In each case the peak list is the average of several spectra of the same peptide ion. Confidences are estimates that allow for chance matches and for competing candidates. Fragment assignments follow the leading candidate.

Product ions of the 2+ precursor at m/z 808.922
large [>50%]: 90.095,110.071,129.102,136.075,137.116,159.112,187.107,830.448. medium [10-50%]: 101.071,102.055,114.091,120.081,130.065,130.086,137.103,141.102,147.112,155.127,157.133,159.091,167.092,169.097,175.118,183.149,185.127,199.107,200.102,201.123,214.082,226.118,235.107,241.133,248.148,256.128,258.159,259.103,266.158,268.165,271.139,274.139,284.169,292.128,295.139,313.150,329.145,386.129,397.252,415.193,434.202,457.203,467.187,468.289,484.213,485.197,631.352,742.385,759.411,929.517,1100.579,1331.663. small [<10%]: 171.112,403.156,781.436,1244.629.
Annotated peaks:
155.127  y1+ +K(+8.01)
284.169  y2+ +E
397.252  y3+ +I
468.289  y4+ +A
631.352  y5+ +Y
759.411  y6+ +Q
830.448  y7+ +A
929.517  y8+ +V
1100.579  y10+ +GN
1244.629  y12+ +GS
1331.663  y13+ +S
187.107  b2+ +VS
137.116  y1-H2O+
266.158  y2-H2O+
742.385  y6-NH3+
169.097  b2-H2O+
268.165  b3-H2O+
159.112  a2+
157.133  internal AI-CO
171.112  internal VA
185.127  internal AI
200.102  internal AQ
235.107  internal YA
256.128  internal SVS-H2O
259.103  internal SGN
271.139  internal GNV
274.139  internal SVS
292.128  internal QY
434.202  internal AQYA
101.071  imm. Q
102.055  imm. E
136.075  imm. Y
What it could be:
- VSVSGSGNVAQYAIEK(+8.01)	firm, 99%
PTMs: a heavy SILAC label on K16
Residues whose order the peaks leave open: V1-S2, G5-S6, G7-N8

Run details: Organism of origin: Escherichia coli. Precursors were fragmented using HCD.